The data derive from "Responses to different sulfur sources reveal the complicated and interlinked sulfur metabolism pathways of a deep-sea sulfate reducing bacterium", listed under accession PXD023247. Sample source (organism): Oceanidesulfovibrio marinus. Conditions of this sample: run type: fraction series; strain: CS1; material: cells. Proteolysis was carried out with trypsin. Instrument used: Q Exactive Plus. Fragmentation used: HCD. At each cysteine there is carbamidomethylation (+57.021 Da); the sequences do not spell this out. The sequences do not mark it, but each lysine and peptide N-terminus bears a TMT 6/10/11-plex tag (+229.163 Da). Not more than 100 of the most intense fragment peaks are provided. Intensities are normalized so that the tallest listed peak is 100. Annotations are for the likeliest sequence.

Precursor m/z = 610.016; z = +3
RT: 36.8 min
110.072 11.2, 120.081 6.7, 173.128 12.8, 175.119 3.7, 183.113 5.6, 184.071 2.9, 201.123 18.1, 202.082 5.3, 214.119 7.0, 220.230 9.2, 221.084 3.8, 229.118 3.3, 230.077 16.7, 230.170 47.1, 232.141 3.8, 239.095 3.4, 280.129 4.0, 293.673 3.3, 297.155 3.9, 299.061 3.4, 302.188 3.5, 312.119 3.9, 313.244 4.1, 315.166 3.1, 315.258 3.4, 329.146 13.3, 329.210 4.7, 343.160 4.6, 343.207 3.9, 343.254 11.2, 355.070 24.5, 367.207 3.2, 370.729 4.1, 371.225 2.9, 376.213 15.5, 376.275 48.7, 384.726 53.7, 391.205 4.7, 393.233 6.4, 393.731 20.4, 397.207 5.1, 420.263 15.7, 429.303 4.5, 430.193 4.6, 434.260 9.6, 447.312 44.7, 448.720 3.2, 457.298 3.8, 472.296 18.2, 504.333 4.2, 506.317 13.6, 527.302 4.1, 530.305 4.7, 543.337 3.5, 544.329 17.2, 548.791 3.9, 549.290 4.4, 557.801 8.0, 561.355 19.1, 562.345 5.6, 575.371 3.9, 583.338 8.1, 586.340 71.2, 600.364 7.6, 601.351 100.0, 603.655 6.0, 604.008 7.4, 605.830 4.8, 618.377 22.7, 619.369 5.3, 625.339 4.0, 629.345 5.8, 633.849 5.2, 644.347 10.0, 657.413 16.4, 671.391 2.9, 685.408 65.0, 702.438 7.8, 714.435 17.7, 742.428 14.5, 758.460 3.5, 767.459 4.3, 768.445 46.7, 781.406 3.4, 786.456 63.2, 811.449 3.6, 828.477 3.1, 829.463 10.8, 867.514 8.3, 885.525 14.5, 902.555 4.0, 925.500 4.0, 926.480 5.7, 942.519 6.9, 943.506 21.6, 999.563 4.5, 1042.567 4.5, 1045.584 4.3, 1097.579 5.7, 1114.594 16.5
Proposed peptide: unassigned
Observed mass: 1827.026 Da